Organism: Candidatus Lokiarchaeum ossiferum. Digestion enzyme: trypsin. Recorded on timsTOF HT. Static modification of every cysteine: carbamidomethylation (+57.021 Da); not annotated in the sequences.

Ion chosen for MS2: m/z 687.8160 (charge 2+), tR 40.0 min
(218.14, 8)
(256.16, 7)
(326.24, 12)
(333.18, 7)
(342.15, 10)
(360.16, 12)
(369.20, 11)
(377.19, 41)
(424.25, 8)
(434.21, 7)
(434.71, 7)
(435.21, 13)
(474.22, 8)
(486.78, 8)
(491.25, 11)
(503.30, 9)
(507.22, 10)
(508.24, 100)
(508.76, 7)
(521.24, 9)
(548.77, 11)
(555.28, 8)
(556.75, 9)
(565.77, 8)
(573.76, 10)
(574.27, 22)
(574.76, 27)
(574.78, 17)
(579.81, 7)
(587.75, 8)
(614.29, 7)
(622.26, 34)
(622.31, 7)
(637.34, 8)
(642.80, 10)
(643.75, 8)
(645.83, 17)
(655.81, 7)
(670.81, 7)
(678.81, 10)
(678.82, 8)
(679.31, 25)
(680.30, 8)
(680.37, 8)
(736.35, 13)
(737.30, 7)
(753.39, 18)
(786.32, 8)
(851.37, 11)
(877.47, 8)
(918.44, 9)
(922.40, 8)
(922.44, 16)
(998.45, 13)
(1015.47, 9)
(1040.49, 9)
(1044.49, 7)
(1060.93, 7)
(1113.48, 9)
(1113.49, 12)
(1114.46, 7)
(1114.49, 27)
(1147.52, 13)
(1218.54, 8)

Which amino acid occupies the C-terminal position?
Arginine (R)

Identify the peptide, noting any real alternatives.
1. MIDFDYVCRR, 95%

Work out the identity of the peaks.
342.15 b3-H2O; 360.16 b3; 377.19 y5 2+; 434.71 y6 2+; 474.22 y3-NH3; 491.25 y3; 507.22 b4; 508.24 y7 2+; 556.75 y8-H2O 2+; 622.26 b5; 622.31 y9 2+; 678.81 precursor-H2O 2+; 679.31 precursor-NH3 2+; 736.35 y5-NH3; 753.39 y5; 851.37 y6-NH3; 998.45 y7-NH3; 1015.47 y7; 1113.48 y8-NH3

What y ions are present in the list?
y3, y5, y6, y7 and y9.

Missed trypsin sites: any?
1 (after R9).

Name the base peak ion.
The annotation at m/z 508.24 is y7 2+, which stands for the last 7 residues (FDYVCRR), charge 2+.